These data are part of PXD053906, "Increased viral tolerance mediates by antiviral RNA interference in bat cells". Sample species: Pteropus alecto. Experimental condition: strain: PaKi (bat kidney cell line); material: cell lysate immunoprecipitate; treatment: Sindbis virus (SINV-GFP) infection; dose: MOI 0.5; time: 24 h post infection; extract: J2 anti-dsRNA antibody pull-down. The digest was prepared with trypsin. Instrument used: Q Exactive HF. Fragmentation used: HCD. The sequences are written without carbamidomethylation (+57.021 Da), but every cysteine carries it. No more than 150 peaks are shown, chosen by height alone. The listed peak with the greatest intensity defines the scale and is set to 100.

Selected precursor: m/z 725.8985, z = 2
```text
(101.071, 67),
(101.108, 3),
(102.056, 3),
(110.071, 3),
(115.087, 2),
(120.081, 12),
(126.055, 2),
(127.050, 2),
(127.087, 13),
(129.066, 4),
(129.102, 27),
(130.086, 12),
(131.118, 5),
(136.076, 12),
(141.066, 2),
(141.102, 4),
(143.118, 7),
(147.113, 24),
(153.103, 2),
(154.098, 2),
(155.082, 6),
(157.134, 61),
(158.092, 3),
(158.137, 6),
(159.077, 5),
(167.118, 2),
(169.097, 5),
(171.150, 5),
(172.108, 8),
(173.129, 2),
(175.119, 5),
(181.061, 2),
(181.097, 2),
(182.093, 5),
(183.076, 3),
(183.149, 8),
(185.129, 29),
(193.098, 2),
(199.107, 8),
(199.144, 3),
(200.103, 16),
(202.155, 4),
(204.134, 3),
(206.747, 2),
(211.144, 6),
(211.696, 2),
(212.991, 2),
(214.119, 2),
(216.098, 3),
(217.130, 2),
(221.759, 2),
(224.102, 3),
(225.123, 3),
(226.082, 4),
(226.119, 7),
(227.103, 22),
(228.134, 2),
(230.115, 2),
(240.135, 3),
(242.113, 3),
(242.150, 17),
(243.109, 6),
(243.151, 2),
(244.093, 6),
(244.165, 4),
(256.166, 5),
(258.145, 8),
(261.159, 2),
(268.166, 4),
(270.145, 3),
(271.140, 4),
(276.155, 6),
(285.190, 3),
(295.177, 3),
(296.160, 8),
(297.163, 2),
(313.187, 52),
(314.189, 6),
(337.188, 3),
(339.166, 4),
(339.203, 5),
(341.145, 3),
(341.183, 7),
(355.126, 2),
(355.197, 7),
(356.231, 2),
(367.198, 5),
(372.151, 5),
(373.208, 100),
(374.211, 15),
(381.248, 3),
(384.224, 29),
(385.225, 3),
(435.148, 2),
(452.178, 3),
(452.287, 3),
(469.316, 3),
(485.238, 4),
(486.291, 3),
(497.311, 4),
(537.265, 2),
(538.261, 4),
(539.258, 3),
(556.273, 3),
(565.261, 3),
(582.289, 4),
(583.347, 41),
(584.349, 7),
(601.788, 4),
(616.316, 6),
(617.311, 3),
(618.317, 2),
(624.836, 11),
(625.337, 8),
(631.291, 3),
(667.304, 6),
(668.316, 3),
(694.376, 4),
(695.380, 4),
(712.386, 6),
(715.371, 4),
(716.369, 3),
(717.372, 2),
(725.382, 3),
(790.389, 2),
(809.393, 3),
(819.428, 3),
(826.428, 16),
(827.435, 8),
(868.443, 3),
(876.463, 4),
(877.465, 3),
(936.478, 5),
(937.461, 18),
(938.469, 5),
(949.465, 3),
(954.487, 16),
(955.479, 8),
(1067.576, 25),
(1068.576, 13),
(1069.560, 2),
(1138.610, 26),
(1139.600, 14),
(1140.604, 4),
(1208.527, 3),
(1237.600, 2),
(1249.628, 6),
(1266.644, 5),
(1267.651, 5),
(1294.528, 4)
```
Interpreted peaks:
147.113,y1 +K
276.155,y2 +E
373.208,y3 +P
486.291,y4 +L
583.347,y5 +P
712.386,y6 +E
826.428,y7 +N
954.487,y8 +Q
1067.576,y9 +L
1138.610,y10 +A
185.129,b2 +AL
313.187,b3 +Q
384.224,b4 +A
497.311,b5 +L
868.443,b8 +QNE
129.102,y1-H2O
130.086,y1-NH3
258.145,y2-H2O
355.197,y3-H2O
694.376,y6-H2O
809.393,y7-NH3
936.478,y8-H2O
937.461,y8-NH3
1249.628,y11-NH3
624.836,y11-H2O^2+
167.118,b2-H2O
295.177,b3-H2O
296.160,b3-NH3
367.198,b4-NH3
157.134,a2
285.190,a3
356.231,a4
469.316,a5
172.108,int QA-CO
183.149,int PL-CO
199.107,int EP-CO
200.103,int QA
211.144,int PL
216.098,int NE-CO
226.082,int NE-H2O
227.103,int EP
242.150,int LQ
243.109,int QN
244.093,int NE
341.145,int NEP
372.151,int QNE
485.238,int LQNE
101.071,immonium Q
101.108,immonium K
102.056,immonium E
158.137,a2 M+1
243.151,int LQ M+1
297.163,b3-NH3 M+1
314.189,b3 M+1
374.211,y3 M+1
385.225,b4 M+1
584.349,y5 M+1
625.337,y11-H2O^2+ M+1
827.435,y7 M+1
938.469,y8-NH3 M+1
1068.576,y9 M+1
Best candidate: ALQALQNEPLPEK
Match confidence: fair, 80%
Next best: ALQALQNEPIPEK [speculative, 15%]
These differ only by I and L, which have the same mass.